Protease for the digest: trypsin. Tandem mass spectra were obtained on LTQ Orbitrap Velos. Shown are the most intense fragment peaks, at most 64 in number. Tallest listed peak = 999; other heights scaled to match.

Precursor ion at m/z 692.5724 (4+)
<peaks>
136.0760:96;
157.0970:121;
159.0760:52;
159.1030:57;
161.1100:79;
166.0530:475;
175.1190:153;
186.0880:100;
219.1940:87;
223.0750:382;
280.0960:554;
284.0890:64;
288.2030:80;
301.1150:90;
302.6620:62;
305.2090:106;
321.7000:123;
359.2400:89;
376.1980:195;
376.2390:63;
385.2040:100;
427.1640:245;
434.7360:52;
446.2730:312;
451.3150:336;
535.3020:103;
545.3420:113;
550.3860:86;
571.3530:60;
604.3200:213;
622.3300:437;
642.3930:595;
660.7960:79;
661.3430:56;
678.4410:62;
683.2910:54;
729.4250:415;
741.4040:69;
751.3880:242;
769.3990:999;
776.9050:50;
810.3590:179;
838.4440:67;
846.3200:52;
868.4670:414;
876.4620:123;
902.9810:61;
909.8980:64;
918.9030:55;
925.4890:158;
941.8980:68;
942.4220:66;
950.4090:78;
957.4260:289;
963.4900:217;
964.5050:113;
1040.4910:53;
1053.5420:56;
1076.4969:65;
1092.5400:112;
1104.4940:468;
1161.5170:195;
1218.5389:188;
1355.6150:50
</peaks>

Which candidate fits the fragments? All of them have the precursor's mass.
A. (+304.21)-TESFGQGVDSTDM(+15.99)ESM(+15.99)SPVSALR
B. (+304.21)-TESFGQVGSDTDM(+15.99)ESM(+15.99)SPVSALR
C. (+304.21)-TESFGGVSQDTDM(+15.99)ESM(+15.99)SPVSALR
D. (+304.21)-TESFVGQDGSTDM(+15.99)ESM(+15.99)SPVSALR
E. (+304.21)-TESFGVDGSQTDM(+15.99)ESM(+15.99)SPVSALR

D, namely (+304.21)-TESFVGQDGSTDM(+15.99)ESM(+15.99)SPVSALR.

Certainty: 99%
Ions assigned: 157.0970 -> internal-VG, 159.0760 -> internal-SA, 175.1190 -> y(1), 186.0880 -> internal-GQ, 288.2030 -> y(2), 301.1150 -> internal-GQD, 321.7000 -> y(6)++, 359.2400 -> y(3), 446.2730 -> y(4), 535.3020 -> b(2), 545.3420 -> y(5), 604.3200 -> b(3)-H2O, 622.3300 -> b(3), 642.3930 -> y(6), 729.4250 -> y(7), 741.4040 -> a(4), 751.3880 -> b(4)-H2O, 769.3990 -> b(4), 868.4670 -> b(5), 876.4620 -> y(8), 925.4890 -> b(6), 941.8980 -> y(18)-NH3++, 950.4090 -> y(18)++, 963.4900 -> y(9), 1053.5420 -> b(7), 1092.5400 -> y(10)